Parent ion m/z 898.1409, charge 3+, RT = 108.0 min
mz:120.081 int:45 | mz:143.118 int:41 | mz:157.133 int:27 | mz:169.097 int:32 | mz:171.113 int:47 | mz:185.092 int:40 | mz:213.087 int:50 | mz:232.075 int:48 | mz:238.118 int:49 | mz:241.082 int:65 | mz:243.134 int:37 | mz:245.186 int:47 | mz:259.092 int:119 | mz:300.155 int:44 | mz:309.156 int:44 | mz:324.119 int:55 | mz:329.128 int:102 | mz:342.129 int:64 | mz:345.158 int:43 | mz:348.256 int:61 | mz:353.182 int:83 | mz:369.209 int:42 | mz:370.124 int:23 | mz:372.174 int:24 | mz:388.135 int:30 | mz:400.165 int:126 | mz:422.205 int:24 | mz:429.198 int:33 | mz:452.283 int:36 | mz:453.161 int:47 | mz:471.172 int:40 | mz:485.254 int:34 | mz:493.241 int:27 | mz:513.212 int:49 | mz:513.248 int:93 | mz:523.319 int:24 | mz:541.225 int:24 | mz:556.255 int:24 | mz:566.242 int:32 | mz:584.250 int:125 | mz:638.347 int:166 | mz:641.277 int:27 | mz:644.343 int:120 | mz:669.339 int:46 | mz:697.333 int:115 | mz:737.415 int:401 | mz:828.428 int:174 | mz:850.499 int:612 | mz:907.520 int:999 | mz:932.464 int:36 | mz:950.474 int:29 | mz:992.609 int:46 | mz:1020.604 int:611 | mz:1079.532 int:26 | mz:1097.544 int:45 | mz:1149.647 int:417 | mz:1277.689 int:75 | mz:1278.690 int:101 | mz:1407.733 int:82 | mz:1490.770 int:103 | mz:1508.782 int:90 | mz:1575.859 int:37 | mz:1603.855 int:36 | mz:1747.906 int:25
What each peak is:
| m/z | ion |
|---|---|
| 907.520 | b6 |
| 850.499 | b5 |
| 1020.604 | b7 |
| 1149.647 | b8 |
| 737.415 | b4 |
| 828.428 | y8 |
| 638.347 | b3 |
| 400.165 | PAC[Carbamidomethyl]A internal |
| 584.250 | PSPAC[Carbamidomethyl]A internal |
| 644.343 | y6 |
| 259.092 | EE internal |
| 1490.770 | b11-H2O |
| 329.128 | PAC[Carbamidomethyl] internal |
| 1278.690 | b9 |
| 513.248 | PAC[Carbamidomethyl]AL internal |
| 1508.782 | b11 |
| 353.182 | PSPA internal |
| 1407.733 | b10 |
| 241.082 | EE-H2O internal |
| 513.212 | PSPAC[Carbamidomethyl] internal |
| 232.075 | AC[Carbamidomethyl] internal |
| 245.186 | y2 |
| 171.113 | LG internal |
| 992.609 | a7 |
| 120.081 | F immonium |
| 300.155 | GLE internal |
| 345.158 | C[Carbamidomethyl]AL internal |
| 143.118 | LG-CO internal |
| 185.092 | PS internal |
| 243.134 | LE internal |
| 452.283 | b1 |
| 1603.855 | b12-H2O |
| 429.198 | GLEE internal |
| 169.097 | PA internal |
| 388.135 | EEE internal |
| 1747.906 | b14-H2O |
| 372.174 | LEE internal |
| 523.319 | b2 |
| 370.124 | EEE-H2O internal |
Top hit: [TMTpro]-FADVLGLEEETLGSVPSPAC[Carbamidomethyl]ALL
ID confidence: very strong, 99%
Could also be: none in contention
Modifications: a TMTpro tag on the N-terminus and carbamidomethylation on C20
Theoretical neutral mass: 2691.4002 Da
Precursor error: +0.3 ppm
Intensity explained: 83%
Bonds covered: 14 of 22
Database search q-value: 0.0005
Organism: Rattus norvegicus
Observed mass: 2691.401 Da

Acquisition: This one is from Rattus norvegicus. Experimental condition: material: hippocampus; time: young adult (8 weeks old at start); tmt mix: ethanol gavage and water gavage rats; fraction: 24. Digestion enzyme: trypsin. Instrument: Q Exactive HF.